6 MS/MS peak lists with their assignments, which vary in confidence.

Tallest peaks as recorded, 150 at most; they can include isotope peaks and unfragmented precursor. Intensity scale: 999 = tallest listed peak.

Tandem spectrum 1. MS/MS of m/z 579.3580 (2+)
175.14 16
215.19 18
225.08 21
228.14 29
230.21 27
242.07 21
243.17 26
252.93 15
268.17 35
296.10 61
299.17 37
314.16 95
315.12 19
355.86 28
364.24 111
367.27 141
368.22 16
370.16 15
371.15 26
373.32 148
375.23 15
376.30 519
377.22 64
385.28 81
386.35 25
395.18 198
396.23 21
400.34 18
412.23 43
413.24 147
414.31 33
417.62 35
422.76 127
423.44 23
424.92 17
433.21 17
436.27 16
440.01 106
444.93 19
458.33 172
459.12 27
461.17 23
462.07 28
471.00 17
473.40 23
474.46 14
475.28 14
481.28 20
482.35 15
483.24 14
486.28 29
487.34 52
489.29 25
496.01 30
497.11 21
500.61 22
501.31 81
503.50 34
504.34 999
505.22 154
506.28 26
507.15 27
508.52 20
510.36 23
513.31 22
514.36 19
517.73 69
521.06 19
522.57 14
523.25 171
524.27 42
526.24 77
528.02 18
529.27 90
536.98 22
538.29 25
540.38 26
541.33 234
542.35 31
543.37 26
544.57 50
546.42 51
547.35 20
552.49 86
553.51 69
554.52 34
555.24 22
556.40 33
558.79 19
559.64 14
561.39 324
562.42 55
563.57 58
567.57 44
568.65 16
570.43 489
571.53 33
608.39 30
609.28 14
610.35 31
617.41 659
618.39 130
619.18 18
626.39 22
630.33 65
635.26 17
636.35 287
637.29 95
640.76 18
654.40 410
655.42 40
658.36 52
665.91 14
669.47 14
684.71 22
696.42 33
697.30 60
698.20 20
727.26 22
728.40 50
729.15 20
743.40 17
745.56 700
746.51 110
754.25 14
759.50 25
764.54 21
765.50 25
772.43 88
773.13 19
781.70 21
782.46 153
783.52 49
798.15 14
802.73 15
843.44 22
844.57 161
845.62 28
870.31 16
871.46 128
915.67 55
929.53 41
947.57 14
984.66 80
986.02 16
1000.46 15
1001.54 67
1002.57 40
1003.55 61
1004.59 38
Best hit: ELAVQIQK[TMT6plex]
How sure: secure
Peak identities: 225.08 b2-H2O, 243.17 b2, 296.10 b3-H2O, 314.16 b3, 373.32 y4(2+), 376.30 y1, 377.22 y1 13C, 385.28 a4, 395.18 b4-H2O, 396.23 b4-H2O 13C, 413.24 b4, 414.31 b4 13C, 422.76 y5(2+), 458.33 y6(2+), 487.34 y2-NH3, 504.34 y2, 505.22 y2 13C, 523.25 b5-H2O, 541.33 b5, 542.35 b5 13C, 570.43 precursor-H2O(2+), 617.41 y3, 618.39 y3 13C, 636.35 b6-H2O, 637.29 b6-H2O 13C, 654.40 b6, 655.42 b6 13C, 745.56 y4, 746.51 y4 13C, 764.54 b7-H2O, 765.50 b7-NH3, 782.46 b7, 783.52 b7 13C, 844.57 y5, 845.62 y5 13C, 915.67 y6

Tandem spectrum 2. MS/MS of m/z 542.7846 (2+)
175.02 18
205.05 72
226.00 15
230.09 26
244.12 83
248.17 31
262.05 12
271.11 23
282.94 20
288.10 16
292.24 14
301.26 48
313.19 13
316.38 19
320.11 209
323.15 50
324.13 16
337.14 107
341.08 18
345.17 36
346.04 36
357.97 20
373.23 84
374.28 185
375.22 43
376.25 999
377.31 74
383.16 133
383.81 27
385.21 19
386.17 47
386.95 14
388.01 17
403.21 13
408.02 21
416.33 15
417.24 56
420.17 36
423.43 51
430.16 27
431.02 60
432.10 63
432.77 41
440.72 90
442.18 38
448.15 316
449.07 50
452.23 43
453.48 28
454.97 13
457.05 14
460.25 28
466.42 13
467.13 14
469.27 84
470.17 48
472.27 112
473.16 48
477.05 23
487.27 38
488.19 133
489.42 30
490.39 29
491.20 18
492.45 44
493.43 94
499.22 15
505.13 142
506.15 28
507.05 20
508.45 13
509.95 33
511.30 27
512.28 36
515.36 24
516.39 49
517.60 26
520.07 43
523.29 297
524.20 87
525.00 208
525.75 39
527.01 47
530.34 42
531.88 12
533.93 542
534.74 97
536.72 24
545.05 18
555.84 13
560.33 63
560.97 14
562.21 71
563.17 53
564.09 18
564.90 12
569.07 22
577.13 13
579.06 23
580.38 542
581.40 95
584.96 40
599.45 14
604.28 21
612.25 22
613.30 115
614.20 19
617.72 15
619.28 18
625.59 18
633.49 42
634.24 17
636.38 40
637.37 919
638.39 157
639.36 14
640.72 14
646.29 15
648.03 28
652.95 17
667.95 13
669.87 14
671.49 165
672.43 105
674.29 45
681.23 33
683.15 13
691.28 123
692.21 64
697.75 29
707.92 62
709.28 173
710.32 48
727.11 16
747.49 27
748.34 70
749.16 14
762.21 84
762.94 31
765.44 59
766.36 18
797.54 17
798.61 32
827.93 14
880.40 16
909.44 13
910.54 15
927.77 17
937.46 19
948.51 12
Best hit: FGDQGGFK[TMT6plex]
How sure: secure
Peak identities: 205.05 b2, 320.11 b3, 376.25 y1, 377.31 y1 13C, 383.16 y5(2+), 430.16 b4-H2O, 440.72 y6(2+), 448.15 b4, 449.07 b4 13C, 469.27 y7(2+), 487.27 b5-H2O, 488.19 b5-NH3, 505.13 b5, 506.15 b5 13C, 523.29 y2, 524.20 y2 13C, 533.93 precursor-H2O(2+), 562.21 b6, 580.38 y3, 581.40 y3 13C, 637.37 y4, 638.39 y4 13C, 691.28 b7-H2O, 709.28 b7, 710.32 b7 13C, 765.44 y5, 766.36 y5 13C

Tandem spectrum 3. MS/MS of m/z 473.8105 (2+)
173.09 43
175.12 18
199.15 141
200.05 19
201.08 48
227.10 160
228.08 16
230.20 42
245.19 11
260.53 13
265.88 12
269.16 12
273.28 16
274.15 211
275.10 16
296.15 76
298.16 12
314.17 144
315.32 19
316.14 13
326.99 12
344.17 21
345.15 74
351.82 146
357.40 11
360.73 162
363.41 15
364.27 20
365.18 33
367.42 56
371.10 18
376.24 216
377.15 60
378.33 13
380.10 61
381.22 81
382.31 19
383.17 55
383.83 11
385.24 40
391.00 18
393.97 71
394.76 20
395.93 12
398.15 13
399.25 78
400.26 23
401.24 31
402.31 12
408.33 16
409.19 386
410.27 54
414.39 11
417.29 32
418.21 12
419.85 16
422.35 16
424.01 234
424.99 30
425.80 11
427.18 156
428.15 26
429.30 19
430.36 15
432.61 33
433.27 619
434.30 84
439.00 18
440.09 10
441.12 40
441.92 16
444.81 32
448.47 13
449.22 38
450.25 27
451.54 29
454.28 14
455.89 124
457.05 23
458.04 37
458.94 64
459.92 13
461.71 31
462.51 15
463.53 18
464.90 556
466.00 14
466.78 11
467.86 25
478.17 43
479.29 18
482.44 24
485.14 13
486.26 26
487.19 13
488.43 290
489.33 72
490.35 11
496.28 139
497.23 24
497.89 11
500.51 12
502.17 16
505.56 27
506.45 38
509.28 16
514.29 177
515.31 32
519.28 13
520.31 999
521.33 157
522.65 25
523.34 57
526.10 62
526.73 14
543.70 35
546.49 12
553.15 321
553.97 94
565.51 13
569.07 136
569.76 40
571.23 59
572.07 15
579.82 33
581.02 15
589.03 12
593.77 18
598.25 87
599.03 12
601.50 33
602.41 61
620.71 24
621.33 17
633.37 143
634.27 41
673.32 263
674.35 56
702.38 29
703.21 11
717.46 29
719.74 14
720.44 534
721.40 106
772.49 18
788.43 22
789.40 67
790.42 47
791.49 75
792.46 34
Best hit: LLSISGK[TMT6plex]
How sure: uncertain
Also possible: LLSLSGK[TMT6plex], uncertain
Peak identities for the leading candidate: 199.15 a2, 227.10 b2, 296.15 b3-H2O, 314.17 b3, 351.82 y5-H2O(2+), 360.73 y5(2+), 376.24 y1, 377.15 y1 13C, 409.19 b4-H2O, 410.27 b4-H2O 13C, 427.18 b4, 428.15 b4 13C, 433.27 y2, 434.30 y2 13C, 464.90 precursor-H2O(2+), 496.28 b5-H2O, 497.23 b5-H2O 13C, 514.29 b5, 515.31 b5 13C, 520.31 y3, 521.33 y3 13C, 571.23 b6, 572.07 b6 13C, 633.37 y4, 634.27 y4 13C, 702.38 y5-H2O, 703.21 y5-H2O 13C, 720.44 y5, 721.40 y5 13C

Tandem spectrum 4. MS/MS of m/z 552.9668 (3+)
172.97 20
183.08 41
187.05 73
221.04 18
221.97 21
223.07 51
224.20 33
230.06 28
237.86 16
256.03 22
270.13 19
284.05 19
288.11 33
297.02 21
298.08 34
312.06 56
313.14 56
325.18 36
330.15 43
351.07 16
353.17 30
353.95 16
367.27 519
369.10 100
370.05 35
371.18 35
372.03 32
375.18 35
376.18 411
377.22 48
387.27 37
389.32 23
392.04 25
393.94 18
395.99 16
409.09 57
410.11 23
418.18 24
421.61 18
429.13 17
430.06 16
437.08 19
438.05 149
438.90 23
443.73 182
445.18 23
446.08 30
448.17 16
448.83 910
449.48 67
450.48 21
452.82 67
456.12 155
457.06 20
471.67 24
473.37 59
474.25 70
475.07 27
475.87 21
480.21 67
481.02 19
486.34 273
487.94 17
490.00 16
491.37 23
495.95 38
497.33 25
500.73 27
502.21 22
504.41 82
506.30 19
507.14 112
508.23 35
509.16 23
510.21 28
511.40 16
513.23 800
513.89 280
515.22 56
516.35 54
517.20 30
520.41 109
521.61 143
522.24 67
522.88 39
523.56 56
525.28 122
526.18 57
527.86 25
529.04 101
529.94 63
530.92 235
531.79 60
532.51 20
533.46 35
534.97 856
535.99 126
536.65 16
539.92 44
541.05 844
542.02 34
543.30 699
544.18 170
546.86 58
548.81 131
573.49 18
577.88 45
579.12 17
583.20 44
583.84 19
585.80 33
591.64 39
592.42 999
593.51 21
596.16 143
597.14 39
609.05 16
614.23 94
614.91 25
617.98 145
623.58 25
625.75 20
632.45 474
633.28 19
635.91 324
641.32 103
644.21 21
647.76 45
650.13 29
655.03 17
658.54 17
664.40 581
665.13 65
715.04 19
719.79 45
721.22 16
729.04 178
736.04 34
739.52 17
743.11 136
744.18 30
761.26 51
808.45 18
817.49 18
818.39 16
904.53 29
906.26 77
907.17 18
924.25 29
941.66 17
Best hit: EAEGSSAEYK[TMT6plex]K[TMT6plex]
How sure: secure
Peak identities: 330.15 b3, 367.27 y2(2+), 369.10 b4-H2O, 370.05 b4-H2O 13C, 376.18 y1, 377.22 y1 13C, 387.27 b4, 448.83 y3(2+), 456.12 b5-H2O, 457.06 b5-H2O 13C, 474.25 b5, 475.07 b5 13C, 486.34 y9(3+), 513.23 y4(2+), 548.81 y5(2+), 592.42 y6(2+), 614.23 b7-H2O, 632.45 b7 or b10-H2O(2+), 635.91 y7(2+), 641.32 b10(2+), 664.40 y8(2+), 729.04 y9(2+), 761.26 b8

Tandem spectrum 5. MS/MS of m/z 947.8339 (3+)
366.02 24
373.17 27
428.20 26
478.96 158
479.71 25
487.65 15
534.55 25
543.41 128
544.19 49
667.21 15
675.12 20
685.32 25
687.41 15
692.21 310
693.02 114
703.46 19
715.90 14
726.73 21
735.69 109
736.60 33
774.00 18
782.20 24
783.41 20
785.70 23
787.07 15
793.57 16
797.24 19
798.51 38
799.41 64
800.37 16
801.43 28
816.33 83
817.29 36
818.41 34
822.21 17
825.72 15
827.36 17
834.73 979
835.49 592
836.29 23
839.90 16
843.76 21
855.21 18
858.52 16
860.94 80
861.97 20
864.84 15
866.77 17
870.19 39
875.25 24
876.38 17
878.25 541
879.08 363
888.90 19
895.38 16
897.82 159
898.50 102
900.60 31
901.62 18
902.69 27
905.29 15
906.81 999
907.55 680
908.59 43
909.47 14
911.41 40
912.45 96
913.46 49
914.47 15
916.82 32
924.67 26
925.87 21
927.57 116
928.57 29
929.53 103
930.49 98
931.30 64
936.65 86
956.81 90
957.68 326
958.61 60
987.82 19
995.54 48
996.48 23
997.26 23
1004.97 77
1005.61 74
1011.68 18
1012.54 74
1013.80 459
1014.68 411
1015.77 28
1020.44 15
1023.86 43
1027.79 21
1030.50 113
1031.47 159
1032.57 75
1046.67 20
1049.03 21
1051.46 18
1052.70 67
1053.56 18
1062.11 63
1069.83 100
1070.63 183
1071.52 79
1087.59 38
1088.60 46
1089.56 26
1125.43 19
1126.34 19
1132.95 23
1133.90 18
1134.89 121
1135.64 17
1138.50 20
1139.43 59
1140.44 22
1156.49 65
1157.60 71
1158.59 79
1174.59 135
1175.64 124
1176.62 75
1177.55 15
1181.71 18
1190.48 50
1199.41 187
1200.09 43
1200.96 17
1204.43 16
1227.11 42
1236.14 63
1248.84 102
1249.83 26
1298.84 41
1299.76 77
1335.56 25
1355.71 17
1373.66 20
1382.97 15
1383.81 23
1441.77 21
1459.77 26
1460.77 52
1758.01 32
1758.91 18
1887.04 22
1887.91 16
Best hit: NMTVEQLLTGSPTSPTVEPEK[TMT6plex]PTR
How sure: secure
Peak identities: 373.17 y3, 428.20 b4-H2O, 478.96 y6(2+), 543.41 y7(2+), 685.32 b6-H2O, 692.21 y10(2+), 735.69 y11(2+), 816.33 b7, 817.29 b7 13C, 834.73 y13(2+), 878.25 y14(2+), 897.82 y15-H2O(2+) or y15-NH3(2+), 906.81 y15(2+), 911.41 b8-H2O, 912.45 b8-NH3, 913.46 b8-NH3 13C, 929.53 b8, 956.81 y6 or y16(2+), 1012.54 b9-H2O, 1013.80 y17(2+), 1030.50 b9, 1087.59 b10, 1156.49 b11-H2O, 1157.60 b11-NH3, 1174.59 b11, 1175.64 b11 13C, 1298.84 y22(2+), 1459.77 b14

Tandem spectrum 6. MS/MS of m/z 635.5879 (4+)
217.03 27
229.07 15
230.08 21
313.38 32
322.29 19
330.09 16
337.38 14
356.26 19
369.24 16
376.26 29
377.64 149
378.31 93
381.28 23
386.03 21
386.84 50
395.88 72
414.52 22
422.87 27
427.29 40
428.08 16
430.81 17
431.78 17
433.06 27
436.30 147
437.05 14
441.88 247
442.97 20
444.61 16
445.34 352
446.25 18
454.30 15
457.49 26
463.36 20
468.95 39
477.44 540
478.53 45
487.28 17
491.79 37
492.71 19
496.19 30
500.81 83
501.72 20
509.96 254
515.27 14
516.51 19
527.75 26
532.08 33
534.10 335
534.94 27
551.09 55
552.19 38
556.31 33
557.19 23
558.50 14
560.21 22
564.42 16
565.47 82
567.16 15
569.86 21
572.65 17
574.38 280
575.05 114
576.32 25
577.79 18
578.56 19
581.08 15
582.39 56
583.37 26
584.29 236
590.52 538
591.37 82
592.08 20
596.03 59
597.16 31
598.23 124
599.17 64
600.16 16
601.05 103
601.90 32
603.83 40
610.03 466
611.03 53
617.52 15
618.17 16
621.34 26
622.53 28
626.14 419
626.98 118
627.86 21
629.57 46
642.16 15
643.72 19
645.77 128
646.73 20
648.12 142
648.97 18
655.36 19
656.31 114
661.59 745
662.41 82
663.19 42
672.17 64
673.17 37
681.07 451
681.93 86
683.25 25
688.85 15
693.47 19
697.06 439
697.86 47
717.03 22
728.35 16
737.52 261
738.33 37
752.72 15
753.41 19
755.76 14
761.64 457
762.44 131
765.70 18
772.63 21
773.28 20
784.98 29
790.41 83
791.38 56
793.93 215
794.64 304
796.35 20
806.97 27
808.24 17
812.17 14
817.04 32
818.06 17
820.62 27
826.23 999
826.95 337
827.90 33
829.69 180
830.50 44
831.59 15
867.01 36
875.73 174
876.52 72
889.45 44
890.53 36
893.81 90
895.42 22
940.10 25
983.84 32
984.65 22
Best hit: K[TMT6plex]SESEVEEAAAIIAQRPDNPR
How sure: secure
Peak identities: 441.88 y7(2+), 445.34 b2, 446.25 b2 13C, 477.44 y8(2+), 509.96 b7(2+), 534.10 y9(2+), 574.38 b3, 584.29 y16(3+), 590.52 y10(2+), 598.23 y5, 599.17 y5 13C, 610.03 b9(2+), 626.14 y11(2+), 645.77 b10(2+), 648.12 b16(3+), 656.31 y18(3+), 661.59 y12(2+), 681.07 b11(2+), 697.06 y13(2+), 737.52 b12(2+), 761.64 y14(2+), 790.41 b5, 793.93 b13(2+), 826.23 y15(2+), 829.69 b14(2+), 875.73 y16(2+), 889.45 b6, 893.81 b15(2+)

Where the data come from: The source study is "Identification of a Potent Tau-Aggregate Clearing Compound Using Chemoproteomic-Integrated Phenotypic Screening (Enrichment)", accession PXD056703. The sample was taken from Homo sapiens. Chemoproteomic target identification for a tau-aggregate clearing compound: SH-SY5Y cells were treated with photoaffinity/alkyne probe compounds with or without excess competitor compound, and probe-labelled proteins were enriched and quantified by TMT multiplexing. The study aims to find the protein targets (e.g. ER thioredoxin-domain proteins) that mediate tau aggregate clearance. Live SH-SY5Y cells treated with probe (5 µM) ± competitor (25 µM) 30 min; lysis, CuAAC click to biotin-azide, MeOH/CHCl3 precipitation, reduction/alkylation, streptavidin enrichment, on-bead trypsin digestion, TMT labelling, fractionation; Orbitrap Fusion Lumos. Recorded for this sample: strain: SH-SY5Y; material: cell lysate; extract: streptavidin enrichment of probe-labelled proteins. Protein digestion was performed with trypsin. Mass spectrometer Orbitrap Fusion Lumos, fragmentation CID. Expect fragment mass errors of up to 0.5 m/z.